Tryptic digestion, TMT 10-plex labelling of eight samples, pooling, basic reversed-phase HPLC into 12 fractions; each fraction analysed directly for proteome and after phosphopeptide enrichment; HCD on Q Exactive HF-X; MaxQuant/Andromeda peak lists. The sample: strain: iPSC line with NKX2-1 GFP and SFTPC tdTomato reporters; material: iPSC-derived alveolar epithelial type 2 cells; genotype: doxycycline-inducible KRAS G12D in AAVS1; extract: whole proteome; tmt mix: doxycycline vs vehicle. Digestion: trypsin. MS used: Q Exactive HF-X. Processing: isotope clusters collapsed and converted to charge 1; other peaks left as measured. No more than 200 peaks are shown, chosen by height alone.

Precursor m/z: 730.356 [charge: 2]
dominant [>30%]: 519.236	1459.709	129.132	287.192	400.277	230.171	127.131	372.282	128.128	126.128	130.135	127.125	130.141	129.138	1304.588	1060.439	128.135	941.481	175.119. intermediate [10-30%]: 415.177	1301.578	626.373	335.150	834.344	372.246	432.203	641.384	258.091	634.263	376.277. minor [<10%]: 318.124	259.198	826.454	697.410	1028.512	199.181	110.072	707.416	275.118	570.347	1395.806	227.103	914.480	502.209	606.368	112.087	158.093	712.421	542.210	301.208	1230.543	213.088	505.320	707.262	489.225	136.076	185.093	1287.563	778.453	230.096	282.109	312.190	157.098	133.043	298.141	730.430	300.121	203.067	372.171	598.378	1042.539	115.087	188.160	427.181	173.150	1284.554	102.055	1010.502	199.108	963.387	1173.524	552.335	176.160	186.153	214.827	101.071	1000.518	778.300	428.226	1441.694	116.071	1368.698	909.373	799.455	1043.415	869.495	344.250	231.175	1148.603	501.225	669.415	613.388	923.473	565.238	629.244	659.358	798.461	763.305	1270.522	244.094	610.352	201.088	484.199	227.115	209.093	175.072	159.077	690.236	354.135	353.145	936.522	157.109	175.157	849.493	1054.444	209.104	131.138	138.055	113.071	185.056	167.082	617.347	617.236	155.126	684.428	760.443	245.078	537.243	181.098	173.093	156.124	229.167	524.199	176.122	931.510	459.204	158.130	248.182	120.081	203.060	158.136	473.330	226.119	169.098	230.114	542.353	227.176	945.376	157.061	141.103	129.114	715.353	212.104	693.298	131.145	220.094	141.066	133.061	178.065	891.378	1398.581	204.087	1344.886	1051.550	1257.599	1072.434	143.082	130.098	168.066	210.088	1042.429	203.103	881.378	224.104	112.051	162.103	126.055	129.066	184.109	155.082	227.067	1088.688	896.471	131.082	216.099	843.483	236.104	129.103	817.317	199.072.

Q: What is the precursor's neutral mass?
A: 1458.697 Da, the result of (m/z minus 1.00728) times 2.

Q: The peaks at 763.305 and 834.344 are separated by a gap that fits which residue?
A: The difference is 71.039, which corresponds to alanine (A), residue mass 71.037.

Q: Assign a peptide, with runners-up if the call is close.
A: [TMT6plex]-GLPEAEDSPC[Carbamidomethyl]R
Match probability: 99%

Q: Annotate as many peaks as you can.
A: y1 = 175.119, y2 = 335.150, y3 = 432.203, y4 = 519.236, y5 = 634.263, y6 = 763.305, y7 = 834.344, y8 = 963.387, y9 = 1060.439, y10 = 1173.524, b1 = 287.192, b2 = 400.277, b4 = 626.373, b5 = 697.410, b6 = 826.454, b7 = 941.481, b8 = 1028.512, y1-H2O = 157.109, y1-NH3 = 158.093, y2-NH3 = 318.124, y3-NH3 = 415.177, y4-H2O = 501.225, y4-NH3 = 502.209, y5-NH3 = 617.236, y7-NH3 = 817.317, y8-H2O = 945.376, y9-H2O = 1042.429, y9-NH3 = 1043.415, b7-H2O = 923.473, b8-H2O = 1010.502, a1 = 259.198, a2 = 372.282, a4 = 598.378, a5 = 669.415, a6 = 798.461, a8 = 1000.518, prec = 1459.709, internal SP-CO = 157.098, internal SP-H2O = 167.082, internal EA-CO = 173.093, internal DS-CO = 175.072, internal DS-H2O = 185.056, internal SP = 185.093, internal PE-CO = 199.108, internal EA = 201.088, internal DS = 203.067, internal PE-H2O = 209.093, internal ED-H2O = 227.067, internal PE = 227.103, internal PC[Carbamidomethyl]-CO = 230.096, internal ED = 245.078, internal PC[Carbamidomethyl] = 258.091, internal DSP-H2O = 282.109, internal PEA = 298.141, internal DSP = 300.121, internal PEAE = 427.181, internal PEAED = 542.210, internal PEAEDS = 629.244, immonium E = 102.055, immonium R-NH3 = 112.087, immonium R = 129.114, immonium C(cam) = 133.043, cleaved tag = 230.171, tag reporter = 126.128, tag reporter = 127.125, tag reporter = 127.131, tag reporter = 128.128, tag reporter = 128.135, tag reporter = 129.132, tag reporter = 129.138, tag reporter = 130.135, tag reporter = 130.141, tag reporter = 131.138, tag reporter = 131.145, y1 13C = 176.122, cleaved tag 13C = 231.175

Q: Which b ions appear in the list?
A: b1, b2, b4, b5, b6, b7 and b8.

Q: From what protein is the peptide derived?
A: Retinoic acid-induced protein 1 (RAI1, Q7Z5J4), residues 1006 to 1016.

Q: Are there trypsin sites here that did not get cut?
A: Missed cleavages: none.